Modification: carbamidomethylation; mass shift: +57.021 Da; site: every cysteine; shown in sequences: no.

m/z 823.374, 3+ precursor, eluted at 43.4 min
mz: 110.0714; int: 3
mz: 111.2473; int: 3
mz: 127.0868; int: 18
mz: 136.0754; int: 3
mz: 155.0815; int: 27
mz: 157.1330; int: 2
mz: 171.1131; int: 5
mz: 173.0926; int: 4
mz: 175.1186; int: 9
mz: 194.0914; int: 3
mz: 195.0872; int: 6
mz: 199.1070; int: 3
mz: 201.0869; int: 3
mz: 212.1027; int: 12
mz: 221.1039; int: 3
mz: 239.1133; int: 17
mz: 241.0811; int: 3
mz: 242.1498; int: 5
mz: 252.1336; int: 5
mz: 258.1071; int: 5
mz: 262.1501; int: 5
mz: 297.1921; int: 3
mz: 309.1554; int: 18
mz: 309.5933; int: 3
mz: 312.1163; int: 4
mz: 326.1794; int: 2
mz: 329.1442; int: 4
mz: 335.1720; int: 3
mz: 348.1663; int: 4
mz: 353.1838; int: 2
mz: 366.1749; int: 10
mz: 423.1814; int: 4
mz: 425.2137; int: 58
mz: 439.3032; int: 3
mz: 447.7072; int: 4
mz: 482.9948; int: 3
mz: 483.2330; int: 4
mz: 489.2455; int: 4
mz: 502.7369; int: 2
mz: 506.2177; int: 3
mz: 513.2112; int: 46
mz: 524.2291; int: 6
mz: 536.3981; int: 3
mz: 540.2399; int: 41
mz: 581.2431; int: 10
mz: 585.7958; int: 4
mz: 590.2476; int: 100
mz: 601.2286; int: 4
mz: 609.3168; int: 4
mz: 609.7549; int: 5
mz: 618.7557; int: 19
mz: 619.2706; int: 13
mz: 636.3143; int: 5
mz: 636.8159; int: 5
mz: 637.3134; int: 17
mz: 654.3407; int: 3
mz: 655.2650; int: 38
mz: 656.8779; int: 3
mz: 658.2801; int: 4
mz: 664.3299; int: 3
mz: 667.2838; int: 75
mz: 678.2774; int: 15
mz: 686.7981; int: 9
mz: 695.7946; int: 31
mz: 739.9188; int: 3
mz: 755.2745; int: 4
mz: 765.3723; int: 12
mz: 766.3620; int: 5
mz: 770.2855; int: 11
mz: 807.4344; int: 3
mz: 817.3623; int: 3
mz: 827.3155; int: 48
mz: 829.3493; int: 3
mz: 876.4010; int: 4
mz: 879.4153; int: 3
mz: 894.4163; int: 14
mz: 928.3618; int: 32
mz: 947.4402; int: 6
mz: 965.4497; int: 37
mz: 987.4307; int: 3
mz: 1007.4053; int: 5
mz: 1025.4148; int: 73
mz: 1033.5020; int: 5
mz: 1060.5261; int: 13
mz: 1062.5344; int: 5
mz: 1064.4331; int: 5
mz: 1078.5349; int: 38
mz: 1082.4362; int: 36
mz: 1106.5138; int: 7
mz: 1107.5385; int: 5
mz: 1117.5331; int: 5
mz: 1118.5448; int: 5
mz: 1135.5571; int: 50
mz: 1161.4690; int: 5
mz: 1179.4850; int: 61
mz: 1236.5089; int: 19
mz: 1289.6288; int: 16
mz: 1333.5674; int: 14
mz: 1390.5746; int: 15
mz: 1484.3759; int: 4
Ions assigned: 175.12: y1, 262.15: y2, 425.21: y3, 540.24: y4, 655.27: y5, 770.29: y6, 827.32: y7, 928.36: y8, 1025.41: y9, 513.21: y9++, 1082.44: y10, 1179.49: y11, 590.25: y11++, 1236.51: y12, 618.76: y12++, 1333.57: y13, 667.28: y13++, 1390.57: y14, 695.79: y14++, 524.23: b4, 637.31: b5, 765.37: b6, 894.42: b7, 447.71: b7++, 965.45: b8, 483.23: b8++, 1078.53: b9, 1135.56: b10, 1289.63: b12, 1007.41: y9-H2O, 1064.43: y10-H2O, 1161.47: y11-H2O, 581.24: y11-H2O++, 609.75: y12-H2O++, 658.28: y13-H2O++, 686.80: y14-H2O++, 506.22: b4-H2O, 876.40: b7-H2O, 947.44: b8-H2O, 1060.53: b9-H2O, 1117.53: b10-H2O, 636.31: b12-H2O++, 312.12: a2, 609.32: a5, 817.36: precursor-H2O+++, 127.09: internal GP-CO, 155.08: internal GP, 171.11: internal LG, 173.09: internal EA-CO, 199.11: internal PT, 201.09: internal EA, 212.10: internal GPG, 242.15: internal LQ, 252.13: internal PGP, 258.11: internal QE, 309.16: internal GPGP, 329.14: internal QEA, 353.18: internal PGPT, 110.07: immonium H, 136.08: immonium Y, 636.82: b12-H2O++ M+1, 1118.54: b10-H2O M+1
Rank 1: [Acetyl]-HCLALQEALGPGPGPTGDDDYSR
Certainty: confident, 99%
Elemental formula: C104H158N30O38S; Calculated monoisotopic mass: 2467.1074 Da; Backbone bonds with an ion: 19 of 22; Species: Homo sapiens; Neutral mass: 2467.100 Da; Stretches of unproven order: H1-A4

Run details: Source species: Homo sapiens. How were the ions fragmented? By HCD.